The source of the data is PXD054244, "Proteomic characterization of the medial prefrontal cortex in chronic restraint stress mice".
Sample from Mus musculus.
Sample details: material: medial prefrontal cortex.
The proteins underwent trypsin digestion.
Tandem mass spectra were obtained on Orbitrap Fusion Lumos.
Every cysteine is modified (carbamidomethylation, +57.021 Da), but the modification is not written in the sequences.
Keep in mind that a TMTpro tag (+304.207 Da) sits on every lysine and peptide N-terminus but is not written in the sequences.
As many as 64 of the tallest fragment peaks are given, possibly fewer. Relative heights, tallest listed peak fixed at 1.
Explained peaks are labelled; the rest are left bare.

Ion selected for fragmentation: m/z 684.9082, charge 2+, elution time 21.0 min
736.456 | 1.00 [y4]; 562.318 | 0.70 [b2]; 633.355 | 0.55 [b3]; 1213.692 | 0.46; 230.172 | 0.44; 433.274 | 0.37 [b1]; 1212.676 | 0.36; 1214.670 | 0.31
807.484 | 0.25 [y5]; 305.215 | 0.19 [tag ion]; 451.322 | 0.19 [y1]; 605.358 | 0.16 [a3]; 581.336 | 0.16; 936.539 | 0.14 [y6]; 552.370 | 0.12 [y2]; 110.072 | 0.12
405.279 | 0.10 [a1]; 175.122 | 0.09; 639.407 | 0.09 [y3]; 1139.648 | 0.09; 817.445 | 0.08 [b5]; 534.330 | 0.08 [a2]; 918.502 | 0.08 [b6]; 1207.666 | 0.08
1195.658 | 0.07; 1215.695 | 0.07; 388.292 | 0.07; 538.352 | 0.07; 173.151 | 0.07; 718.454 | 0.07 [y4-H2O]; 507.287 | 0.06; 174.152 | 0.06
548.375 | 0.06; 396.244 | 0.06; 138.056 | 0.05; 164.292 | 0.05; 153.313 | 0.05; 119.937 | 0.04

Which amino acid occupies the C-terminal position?
Lysine (K)

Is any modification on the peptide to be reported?
No modification to report.

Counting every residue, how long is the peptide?
The peptide is 7 residues long.

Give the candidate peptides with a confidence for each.
QEAPSTK
Est. probability: 0.99

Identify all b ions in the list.
b1, b2, b3, b5 and b6.